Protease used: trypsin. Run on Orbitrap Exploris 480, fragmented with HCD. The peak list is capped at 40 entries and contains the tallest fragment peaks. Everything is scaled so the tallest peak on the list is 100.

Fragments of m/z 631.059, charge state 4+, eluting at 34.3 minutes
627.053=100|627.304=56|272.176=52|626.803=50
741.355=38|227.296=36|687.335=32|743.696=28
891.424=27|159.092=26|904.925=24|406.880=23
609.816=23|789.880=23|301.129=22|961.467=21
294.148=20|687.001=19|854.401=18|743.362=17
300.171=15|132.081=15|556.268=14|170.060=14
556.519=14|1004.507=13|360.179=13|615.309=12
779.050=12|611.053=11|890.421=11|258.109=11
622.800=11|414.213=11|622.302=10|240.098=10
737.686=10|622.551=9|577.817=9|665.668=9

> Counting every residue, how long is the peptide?
Residues: 21.

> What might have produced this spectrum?
WIYHLTEGSTDLRTEGRPDM(ox)K (0.99)

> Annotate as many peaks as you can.
imm(W) 159.092
a2 272.176
y2 294.148
b2 300.171
internal-YH 301.129
y6^2 360.179
y10^3 406.880
internal-IYH 414.213
y19^4 556.268
y19^4 13C 556.519
y10-CH4SO^2 577.817
y10^2 609.816
p-NH3^4 626.803
p-NH3^4 13C 627.053
p-NH3^4 13C2 627.304
y18^3 687.001
y18^3 13C 687.335
y19^3 741.355
b19^3 743.362
b19^3 13C 743.696
y20^3 779.050
y14^2 789.880
y15^2 854.401
y16^2 904.925
y17^2 961.467